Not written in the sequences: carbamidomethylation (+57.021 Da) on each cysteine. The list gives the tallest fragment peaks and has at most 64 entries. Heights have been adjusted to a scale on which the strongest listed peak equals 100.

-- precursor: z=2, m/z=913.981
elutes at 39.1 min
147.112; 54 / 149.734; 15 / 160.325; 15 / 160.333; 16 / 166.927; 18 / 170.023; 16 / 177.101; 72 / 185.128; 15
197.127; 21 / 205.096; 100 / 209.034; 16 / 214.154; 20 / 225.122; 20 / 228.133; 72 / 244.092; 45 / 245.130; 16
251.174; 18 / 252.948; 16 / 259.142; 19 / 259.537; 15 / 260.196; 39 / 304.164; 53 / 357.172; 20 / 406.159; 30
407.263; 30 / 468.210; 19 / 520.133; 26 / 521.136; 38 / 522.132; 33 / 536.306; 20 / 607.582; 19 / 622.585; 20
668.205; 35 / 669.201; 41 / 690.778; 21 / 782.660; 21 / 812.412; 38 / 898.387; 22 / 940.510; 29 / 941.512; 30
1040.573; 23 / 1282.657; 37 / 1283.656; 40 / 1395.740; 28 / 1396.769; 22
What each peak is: 147.112 (y1 +K); 260.196 (y2 +L); 407.263 (y3 +F); 536.306 (y4 +E); 812.412 (y6 +FE); 940.510 (y7 +K); 1282.657 (y10 +ENV); 1395.740 (y11 +I); 205.096 (b2 +GF); 304.164 (b3 +V); 177.101 (a2); 357.172 (int(IEN)); 406.159 (int(FEE)); 941.512 (y7+i); 1283.656 (y10+i)
First choice: GFVQIENVKFEEFLK
Confidence: 0.99
Molecular formula: C87H131N19O24
Matched intensity: 47%
Bond coverage: 10 of 14
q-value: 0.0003
Source protein: PIN domain-containing protein (Fjoh_3658, A5FDQ3)
Location: 477-491
Taxon: Flavobacterium johnsoniae
Neutral mass: 1825.947 Da

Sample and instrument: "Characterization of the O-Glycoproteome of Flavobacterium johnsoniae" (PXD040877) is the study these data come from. The sample was taken from Flavobacterium johnsoniae UW101. The sample: strain: UW101; material: soluble fraction; extract: SDS-PAGE gel bands, trypsin digest. The digestion used trypsin. MS/MS acquired on Orbitrap Fusion Lumos.